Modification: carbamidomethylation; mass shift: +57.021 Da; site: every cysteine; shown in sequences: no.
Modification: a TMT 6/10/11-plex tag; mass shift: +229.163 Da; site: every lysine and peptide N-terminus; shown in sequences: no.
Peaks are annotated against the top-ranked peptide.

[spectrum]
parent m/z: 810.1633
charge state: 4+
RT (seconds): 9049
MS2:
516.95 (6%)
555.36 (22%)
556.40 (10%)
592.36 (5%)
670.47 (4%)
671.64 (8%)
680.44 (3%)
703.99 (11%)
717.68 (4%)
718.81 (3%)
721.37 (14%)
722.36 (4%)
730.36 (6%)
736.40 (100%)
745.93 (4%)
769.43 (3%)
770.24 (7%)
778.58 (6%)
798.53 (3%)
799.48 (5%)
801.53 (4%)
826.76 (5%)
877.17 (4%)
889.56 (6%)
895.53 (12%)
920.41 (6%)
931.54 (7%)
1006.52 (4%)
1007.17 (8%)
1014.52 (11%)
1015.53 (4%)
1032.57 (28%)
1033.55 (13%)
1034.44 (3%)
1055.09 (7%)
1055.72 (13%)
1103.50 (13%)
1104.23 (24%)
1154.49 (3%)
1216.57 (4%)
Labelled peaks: [(555.36, "y5"), (670.47, "y6"), (889.56, "y16++"), (1006.52, "y18++"), (1055.09, "y19++"), (736.40, "y20+++"), (592.36, "b3"), (721.37, "b4"), (931.54, "b6"), (1032.57, "b7"), (895.53, "b22+++"), (1014.52, "b7-H2O"), (1103.50, "y20++ or b18++"), (556.40, "y5 isotope"), (722.36, "b4 isotope"), (1015.53, "b7-H2O isotope")]
Suggested sequence: SCDEPLTPPPHSPTSMLQLIHDPVSPR
Certainty: good, 90%
PTMs: only the fixed ones; Formula: C138[13C]4H226N37[15N]O44S2; Theoretical neutral mass: 3236.6161 Da; Explained intensity: 61%; Bonds covered: 9 of 26; Protein: Lysine-specific demethylase 2A (KDM2A, Q9Y2K7); Protein's organism: Homo sapiens; Measured neutral mass: 3236.624 Da; Residues the ladder does not order: S1-D3, P5-L6, P10-H11, S12-H21, P23-R27

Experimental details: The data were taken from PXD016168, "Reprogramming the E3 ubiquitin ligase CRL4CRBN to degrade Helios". This sample is of Homo sapiens origin. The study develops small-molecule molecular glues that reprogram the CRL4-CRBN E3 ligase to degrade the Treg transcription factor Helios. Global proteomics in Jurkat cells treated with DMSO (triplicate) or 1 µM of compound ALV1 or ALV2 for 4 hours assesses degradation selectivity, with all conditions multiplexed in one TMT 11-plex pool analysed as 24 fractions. Experimental condition: run type: fraction series; strain: Jurkat; material: cells; health: T-cell acute lymphoblastic leukemia cell line; time: 4 hours; tmt channels: vehicle (DMSO) x3, ALV1 1 µM, ALV2 1 µM; fraction: 24. Cleaved with trypsin. Note that the data were acquired on Orbitrap Fusion Lumos with CID fragmentation. Fragments were measured at unit resolution, so match them within 0.5 m/z.